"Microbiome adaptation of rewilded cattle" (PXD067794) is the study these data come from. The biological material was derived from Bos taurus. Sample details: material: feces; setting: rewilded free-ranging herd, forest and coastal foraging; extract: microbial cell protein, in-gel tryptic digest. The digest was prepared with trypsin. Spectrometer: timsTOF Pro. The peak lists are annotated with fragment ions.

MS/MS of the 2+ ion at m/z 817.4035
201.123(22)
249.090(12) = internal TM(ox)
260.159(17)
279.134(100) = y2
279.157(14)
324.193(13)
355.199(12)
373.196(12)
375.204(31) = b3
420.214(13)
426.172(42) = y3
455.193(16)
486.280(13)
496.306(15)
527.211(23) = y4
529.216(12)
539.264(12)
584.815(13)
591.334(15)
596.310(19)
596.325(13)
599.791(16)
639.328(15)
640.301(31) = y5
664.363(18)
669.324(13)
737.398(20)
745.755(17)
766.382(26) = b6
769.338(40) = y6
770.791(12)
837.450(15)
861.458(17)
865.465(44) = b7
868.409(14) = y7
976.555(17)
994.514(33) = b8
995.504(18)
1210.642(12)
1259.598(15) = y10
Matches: {"VFQPFFVELTM(ox)PY": "very high, 99%"}
Formula: C81H112N14O20S; Calculated monoisotopic mass: 1632.7898 Da; Error: +1.6 ppm; Protein match: Alpha-2-macroglobulin (A2M, Q7SIH1); Species: Bos taurus; Neutral mass: 1632.792 Da; Peptide ends: one end was not made by the enzyme; Order not fixed by the main ion series: V1-Q3, P4-F6, P12-Y13